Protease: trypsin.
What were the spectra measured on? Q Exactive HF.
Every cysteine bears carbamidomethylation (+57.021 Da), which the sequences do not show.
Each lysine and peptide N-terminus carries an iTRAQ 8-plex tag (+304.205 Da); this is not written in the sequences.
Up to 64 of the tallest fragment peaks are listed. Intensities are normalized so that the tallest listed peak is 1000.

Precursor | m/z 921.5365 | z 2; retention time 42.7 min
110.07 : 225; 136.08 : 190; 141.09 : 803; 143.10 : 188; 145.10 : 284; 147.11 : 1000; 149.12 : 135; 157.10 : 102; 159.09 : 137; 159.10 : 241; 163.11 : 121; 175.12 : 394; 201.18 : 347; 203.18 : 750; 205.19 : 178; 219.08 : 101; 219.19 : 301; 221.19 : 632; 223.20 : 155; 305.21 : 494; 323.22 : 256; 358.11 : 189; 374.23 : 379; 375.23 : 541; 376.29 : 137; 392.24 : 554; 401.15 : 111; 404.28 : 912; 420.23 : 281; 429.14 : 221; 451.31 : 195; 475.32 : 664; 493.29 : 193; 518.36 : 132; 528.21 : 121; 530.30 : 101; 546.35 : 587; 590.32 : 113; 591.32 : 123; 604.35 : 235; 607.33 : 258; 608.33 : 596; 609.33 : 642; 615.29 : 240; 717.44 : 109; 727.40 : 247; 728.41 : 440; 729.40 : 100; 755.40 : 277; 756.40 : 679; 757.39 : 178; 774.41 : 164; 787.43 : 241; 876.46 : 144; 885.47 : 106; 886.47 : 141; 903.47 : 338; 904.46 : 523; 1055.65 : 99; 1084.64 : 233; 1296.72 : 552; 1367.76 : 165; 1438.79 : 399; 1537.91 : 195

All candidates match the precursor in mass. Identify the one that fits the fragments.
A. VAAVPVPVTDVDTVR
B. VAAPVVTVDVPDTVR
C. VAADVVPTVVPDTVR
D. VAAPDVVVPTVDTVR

D, i.e. VAAPDVVVPTVDTVR. Matches among the b and y ions: 9 for A, 8 for B, 8 for C and 12 for D.

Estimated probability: 0.99
Peaks accounted for:
- y1, 175.12
- y3, 375.23
- a1, 376.29
- b1, 404.28
- b2, 475.32
- y9++, 493.29
- a3, 518.36
- b3, 546.35
- y11-H2O++, 591.32
- y7, 787.43
- b8, 1055.65
- y10, 1084.64
- y12, 1296.72
- y13, 1367.76
- y14, 1438.79